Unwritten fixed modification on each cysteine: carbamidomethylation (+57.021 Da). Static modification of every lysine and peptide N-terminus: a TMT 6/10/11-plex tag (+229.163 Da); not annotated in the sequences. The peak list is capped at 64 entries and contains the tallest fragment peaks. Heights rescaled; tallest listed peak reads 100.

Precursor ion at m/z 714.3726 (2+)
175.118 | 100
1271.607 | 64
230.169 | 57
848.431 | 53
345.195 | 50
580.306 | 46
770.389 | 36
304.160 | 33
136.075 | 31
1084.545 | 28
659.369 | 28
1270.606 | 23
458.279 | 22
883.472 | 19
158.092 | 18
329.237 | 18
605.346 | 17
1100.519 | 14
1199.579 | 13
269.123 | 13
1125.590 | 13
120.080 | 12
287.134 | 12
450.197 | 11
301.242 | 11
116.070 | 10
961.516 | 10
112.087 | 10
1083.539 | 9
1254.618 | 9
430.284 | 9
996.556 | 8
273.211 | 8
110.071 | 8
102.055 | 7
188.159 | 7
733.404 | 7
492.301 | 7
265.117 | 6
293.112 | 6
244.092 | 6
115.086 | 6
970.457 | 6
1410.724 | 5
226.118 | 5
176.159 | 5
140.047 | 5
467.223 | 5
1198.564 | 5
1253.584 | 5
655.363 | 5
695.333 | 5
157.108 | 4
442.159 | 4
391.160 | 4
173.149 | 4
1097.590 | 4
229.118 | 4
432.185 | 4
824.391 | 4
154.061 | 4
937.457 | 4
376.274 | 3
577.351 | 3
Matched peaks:
mz,ion
102.055,imm(E)
112.087,imm(R-NH3)
120.080,imm(F)
136.075,imm(Y)
157.108,y1-H2O
158.092,y1-NH3
175.118,y1
229.118,int. DI
230.169,whole tag
244.092,int. QD
265.117,int. YE-CO
287.134,y2-NH3
293.112,int. YE
304.160,y2
345.195,b1
391.160,int. FQD
430.284,a2
450.197,y3-NH3
458.279,b2
467.223,y3
577.351,a3
580.306,y4
605.346,b3
695.333,y5
733.404,b4
848.431,b5
961.516,b6
970.457,y7
1083.539,y8
Suggested sequence: DIFQDIYER (0.99)
Theoretical neutral mass: 1426.7295 Da; Cleavages seen: 8 of 8; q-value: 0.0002; Protein match: Isocitrate dehydrogenase [NADP] (NEMVEDRAFT_v1g205753, A7S2F7); Protein positions: 207-215; Protein's organism: Nematostella vectensis; Observed mass: 1426.731 Da; Order taken from the database: none

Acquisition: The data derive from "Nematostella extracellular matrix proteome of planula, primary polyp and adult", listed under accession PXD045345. Sample source (organism): Nematostella vectensis. The peptides result from digestion with trypsin. Acquisition was done on Q Exactive.